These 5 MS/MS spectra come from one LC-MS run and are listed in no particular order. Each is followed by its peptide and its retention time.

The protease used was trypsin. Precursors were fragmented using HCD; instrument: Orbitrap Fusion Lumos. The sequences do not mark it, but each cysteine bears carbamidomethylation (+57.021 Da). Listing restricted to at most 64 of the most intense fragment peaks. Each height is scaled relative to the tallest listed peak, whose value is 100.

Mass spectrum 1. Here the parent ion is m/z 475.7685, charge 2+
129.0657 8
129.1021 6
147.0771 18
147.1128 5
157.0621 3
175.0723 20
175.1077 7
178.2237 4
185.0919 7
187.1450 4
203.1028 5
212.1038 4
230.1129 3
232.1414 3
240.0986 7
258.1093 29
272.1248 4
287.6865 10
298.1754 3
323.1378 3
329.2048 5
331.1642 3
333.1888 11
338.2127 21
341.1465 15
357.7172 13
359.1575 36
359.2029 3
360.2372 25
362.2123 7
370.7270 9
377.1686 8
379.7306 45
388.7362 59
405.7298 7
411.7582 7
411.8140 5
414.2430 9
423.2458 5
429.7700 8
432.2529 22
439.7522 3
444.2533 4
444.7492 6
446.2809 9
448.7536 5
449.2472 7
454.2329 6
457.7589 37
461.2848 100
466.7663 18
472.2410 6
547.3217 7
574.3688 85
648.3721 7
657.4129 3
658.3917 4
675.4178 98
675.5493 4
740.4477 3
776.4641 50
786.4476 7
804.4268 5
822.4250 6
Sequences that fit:
- SSTTITGRK 0.99
Peak assignments:
147.1128 y1
360.2372 y3
461.2848 y4
574.3688 y5
287.6865 y5^2+
675.4178 y6
338.2127 y6^2+
776.4641 y7
388.7362 y7^2+
432.2529 y8^2+
175.0723 b2
377.1686 b4
804.4268 b8
129.1021 y1-H2O
657.4129 y6-H2O
658.3917 y6-NH3
329.2048 y6-H2O^2+
379.7306 y7-H2O^2+
423.2458 y8-H2O^2+
157.0621 b2-H2O
258.1093 b3-H2O
359.1575 b4-H2O
472.2410 b5-H2O
147.0771 a2
466.7663 prec-H2O^2+
175.1077 int(TT-CO)
185.0919 int(TT-H2O)
203.1028 int(TT)
Recorded at 17.7 min

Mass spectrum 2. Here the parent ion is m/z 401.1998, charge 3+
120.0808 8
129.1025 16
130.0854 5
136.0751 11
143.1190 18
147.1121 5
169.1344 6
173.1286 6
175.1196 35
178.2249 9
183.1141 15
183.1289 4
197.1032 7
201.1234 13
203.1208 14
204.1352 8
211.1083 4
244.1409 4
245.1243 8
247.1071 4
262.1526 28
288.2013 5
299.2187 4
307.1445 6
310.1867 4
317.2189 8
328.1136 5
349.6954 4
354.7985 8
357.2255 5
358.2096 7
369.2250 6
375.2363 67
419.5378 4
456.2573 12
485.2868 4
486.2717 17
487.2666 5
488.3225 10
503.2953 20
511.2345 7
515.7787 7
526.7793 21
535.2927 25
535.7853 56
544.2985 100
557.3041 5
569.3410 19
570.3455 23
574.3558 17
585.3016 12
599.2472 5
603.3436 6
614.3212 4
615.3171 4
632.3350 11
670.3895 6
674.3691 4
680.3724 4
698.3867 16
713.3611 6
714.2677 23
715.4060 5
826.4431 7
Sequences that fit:
- DDRPN[+0.9840]DLSLR 0.95
Peak assignments:
175.1196 y1
288.2013 y2
375.2363 y3
488.3225 y4
603.3436 y5
486.2717 y8^2+
599.2472 b5
714.2677 b6
357.2255 y3-H2O
358.2096 y3-NH3
328.1136 int(PN[+0.9840]D)
Recorded at 38.4 min

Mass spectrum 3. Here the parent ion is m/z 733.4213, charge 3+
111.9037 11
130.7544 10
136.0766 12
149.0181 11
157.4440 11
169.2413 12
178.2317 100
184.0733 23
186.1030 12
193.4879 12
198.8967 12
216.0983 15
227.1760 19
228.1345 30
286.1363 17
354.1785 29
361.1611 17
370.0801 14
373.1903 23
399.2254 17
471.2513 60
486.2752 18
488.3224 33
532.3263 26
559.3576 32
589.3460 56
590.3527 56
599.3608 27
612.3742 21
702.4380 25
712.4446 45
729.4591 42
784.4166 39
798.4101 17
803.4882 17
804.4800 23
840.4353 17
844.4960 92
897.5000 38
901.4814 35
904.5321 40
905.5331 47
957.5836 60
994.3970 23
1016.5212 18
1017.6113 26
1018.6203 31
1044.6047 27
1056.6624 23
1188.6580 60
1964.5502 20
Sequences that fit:
- VQVTAIGDILGSSIN[+0.9840]GLASLIR 0.99
Peak assignments:
488.3224 y4
559.3576 y5
729.4591 y7
844.4960 y8
957.5836 y9
1044.6047 y10
1188.6580 y12
228.1345 b2
612.3742 b6
784.4166 b8
897.5000 b9
712.4446 y7-NH3
399.2254 int(IGDI)
Recorded at 104.4 min

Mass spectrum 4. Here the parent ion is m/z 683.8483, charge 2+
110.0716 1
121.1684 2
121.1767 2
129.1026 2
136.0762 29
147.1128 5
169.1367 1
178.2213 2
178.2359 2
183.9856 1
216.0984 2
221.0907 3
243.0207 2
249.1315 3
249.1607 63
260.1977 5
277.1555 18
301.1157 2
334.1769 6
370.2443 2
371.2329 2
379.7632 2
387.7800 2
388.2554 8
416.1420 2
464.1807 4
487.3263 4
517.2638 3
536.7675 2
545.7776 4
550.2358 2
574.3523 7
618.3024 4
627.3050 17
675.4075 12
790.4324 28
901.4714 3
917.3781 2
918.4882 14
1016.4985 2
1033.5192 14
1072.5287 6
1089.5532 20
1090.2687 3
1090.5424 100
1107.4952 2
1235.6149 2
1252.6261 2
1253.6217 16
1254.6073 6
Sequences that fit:
- IYGN[+0.9840]QDTSVQLK 0.98
Peak assignments:
147.1128 y1
260.1977 y2
388.2554 y3
487.3263 y4
574.3523 y5
675.4075 y6
790.4324 y7
918.4882 y8
1033.5192 y9
517.2638 y9^2+
1090.5424 y10
545.7776 y10^2+
627.3050 y11^2+
277.1555 b2
334.1769 b3
1107.4952 b10
129.1026 y1-H2O
370.2443 y3-H2O
371.2329 y3-NH3
901.4714 y8-NH3
1016.4985 y9-NH3
1072.5287 y10-H2O
536.7675 y10-H2O^2+
618.3024 y11-H2O^2+
249.1607 a2
221.0907 int(YG)
301.1157 int(GN[+0.9840]Q)
416.1420 int(GN[+0.9840]QD)
464.1807 int(YGN[+0.9840]Q)
136.0762 Y immonium
Recorded at 43.5 min

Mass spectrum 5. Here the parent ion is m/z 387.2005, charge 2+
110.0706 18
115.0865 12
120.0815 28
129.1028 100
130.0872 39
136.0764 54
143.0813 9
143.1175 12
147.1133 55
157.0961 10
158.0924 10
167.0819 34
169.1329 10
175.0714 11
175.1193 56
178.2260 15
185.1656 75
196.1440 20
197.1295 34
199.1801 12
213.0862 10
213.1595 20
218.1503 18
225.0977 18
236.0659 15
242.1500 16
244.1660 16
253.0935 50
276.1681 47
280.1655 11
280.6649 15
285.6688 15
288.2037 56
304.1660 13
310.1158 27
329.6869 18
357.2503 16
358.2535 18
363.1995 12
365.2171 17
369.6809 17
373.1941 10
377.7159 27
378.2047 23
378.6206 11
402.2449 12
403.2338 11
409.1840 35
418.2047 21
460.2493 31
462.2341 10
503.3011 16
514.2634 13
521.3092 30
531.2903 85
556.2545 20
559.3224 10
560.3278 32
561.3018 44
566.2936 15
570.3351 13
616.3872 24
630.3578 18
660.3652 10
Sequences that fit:
- DHGVFAK 0.99
Peak assignments:
147.1133 y1
218.1503 y2
365.2171 y3
521.3092 y5
329.6869 y6^2+
253.0935 b2
310.1158 b3
409.1840 b4
556.2545 b5
129.1028 y1-H2O
130.0872 y1-NH3
225.0977 a2
304.1660 int(GVF)
110.0706 H immonium
120.0815 F immonium
Recorded at 29.3 min